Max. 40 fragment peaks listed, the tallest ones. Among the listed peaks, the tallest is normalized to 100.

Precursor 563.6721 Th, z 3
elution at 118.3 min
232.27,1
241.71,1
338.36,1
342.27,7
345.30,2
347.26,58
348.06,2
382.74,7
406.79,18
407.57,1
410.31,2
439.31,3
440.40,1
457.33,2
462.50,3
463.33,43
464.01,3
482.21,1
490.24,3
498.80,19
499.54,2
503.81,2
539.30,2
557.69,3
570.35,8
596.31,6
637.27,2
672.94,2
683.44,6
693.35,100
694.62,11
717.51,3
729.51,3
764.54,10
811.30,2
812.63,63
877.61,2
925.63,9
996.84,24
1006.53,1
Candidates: {"[+229.1629]-LNLLQ[+0.9840]LAPGGHLGR": "confident, 99%"}
Theoretical neutral mass: 1687.9936 Da | Precursor error: +0.5 ppm | Intensity explained: 84% | Bond coverage: 9 of 13 | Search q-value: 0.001 | Taxon: Paratrimastix pyriformis | Measured neutral mass: 1687.994 Da | Order taken from the database: L1-N2, G10-L12, G13-R14
Marked peaks:
232.27,1 (unknown)
241.71,1 (unknown)
338.36,1 (unknown)
342.27,7 (b4(2+))
345.30,2 (unknown)
347.26,58 (y7(2+))
348.06,2 (unknown)
382.74,7 (y8(2+))
406.79,18 (b5(2+))
407.57,1 (unknown)
410.31,2 (unknown)
439.31,3 (unknown)
440.40,1 (unknown)
457.33,2 (b2)
462.50,3 (unknown)
463.33,43 (b6(2+))
464.01,3 (unknown)
482.21,1 (unknown)
490.24,3 (unknown)
498.80,19 (b7(2+))
499.54,2 (unknown)
503.81,2 (y10(2+))
539.30,2 (y5)
557.69,3 (prec-H2O(3+))
570.35,8 (b3)
596.31,6 (y6)
637.27,2 (unknown)
672.94,2 (unknown)
683.44,6 (b4)
693.35,100 (y7)
694.62,11 (unknown)
717.51,3 (unknown)
729.51,3 (b12(2+))
764.54,10 (y8)
811.30,2 (unknown)
812.63,63 (b5)
877.61,2 (y9)
925.63,9 (b6)
996.84,24 (unknown)
1006.53,1 (y10)

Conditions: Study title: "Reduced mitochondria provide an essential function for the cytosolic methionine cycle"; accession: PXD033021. Material from Paratrimastix pyriformis was analysed. Protein cleavage by trypsin. Precursors were fragmented using CID; instrument: Orbitrap Fusion. Fragment masses are of low resolution, good to about 0.5 m/z.